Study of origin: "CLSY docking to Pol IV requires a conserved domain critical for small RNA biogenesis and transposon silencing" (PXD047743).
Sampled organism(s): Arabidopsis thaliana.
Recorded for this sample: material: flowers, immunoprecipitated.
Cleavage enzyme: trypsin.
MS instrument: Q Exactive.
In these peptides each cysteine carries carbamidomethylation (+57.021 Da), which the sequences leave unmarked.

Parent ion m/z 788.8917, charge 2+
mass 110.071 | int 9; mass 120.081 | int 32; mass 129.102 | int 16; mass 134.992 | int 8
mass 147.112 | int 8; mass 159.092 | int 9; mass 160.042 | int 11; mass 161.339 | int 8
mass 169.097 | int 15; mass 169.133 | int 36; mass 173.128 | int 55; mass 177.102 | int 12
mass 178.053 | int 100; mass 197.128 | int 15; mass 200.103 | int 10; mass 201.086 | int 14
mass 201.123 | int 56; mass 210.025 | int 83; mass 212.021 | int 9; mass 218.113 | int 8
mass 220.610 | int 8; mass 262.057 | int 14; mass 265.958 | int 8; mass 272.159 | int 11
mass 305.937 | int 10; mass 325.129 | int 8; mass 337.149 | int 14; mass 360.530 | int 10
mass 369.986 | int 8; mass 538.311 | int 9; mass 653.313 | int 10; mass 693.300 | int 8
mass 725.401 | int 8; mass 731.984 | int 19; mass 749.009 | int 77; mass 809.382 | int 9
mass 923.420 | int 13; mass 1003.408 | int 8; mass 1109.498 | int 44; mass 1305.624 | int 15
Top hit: TVAPVWNSNKDFQA
Probability correct: 0.90
Molecular formula: C71H105N19O22
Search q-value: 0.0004
Taxon: Arabidopsis thaliana
Order taken from the database: T1-V2, P4-V5, S8-F12, Q13-A14
Interpreted peaks: 218.113: y2, 809.382: y7, 923.420: y8, 1109.498: y9, 1305.624: y11, 653.313: y11++, 201.123: b2, 272.159: b3, 200.103: y2-H2O, 201.086: y2-NH3, 173.128: a2, 120.081: immonium F, 159.092: immonium W